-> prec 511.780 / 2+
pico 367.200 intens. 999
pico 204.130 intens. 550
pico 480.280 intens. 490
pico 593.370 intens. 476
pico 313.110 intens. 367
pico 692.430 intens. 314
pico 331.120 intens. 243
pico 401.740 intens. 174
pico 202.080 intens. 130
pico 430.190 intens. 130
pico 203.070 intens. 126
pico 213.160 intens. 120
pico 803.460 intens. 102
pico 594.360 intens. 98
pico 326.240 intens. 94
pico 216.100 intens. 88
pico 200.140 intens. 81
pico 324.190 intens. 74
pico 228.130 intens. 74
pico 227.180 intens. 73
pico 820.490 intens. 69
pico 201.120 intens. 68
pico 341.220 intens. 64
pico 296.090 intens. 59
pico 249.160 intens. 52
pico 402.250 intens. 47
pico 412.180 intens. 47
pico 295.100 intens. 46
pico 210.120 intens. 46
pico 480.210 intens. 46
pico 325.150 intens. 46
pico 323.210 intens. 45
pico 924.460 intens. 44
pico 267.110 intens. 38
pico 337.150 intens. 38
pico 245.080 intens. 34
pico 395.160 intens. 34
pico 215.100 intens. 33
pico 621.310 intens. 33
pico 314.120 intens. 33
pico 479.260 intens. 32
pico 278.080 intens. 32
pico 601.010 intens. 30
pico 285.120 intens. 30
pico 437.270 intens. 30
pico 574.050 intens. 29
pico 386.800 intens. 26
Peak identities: 367.200 (y3 +YGK), 480.280 (y4 +I), 593.370 (y5 +I), 692.430 (y6 +V), 820.490 (y7 +Q), 203.070 (b2 +DS), 331.120 (b3 +Q), 430.190 (b4 +V), 803.460 (y7-NH3), 313.110 (b3-H2O), 412.180 (b4-H2O), 213.160 (int. VI), 326.240 (int. VII), 341.220 (int. QVI)
Match: DSQVIIYGK (confidence 99%)
Modifications: none | Formula: C46H75N11O15 | Theoretical neutral mass: 1021.5444 Da | Bond coverage: 5 of 8 | Protein: Phosphatidylinositol-3-phosphatase SAC1 (Sacm1l, Q9ES21) | Position in protein: 293-301 | Precursor neutral mass: 1021.545 Da | Termini: one end was not made by the enzyme | Order taken from the database: D1-S2, Y7-K9

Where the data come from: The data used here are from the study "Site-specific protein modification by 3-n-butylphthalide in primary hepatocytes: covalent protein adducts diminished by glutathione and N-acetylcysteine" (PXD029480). In terms of species, the sample is from Rattus norvegicus. The protease used was trypsin. Run on Q Exactive HF-X.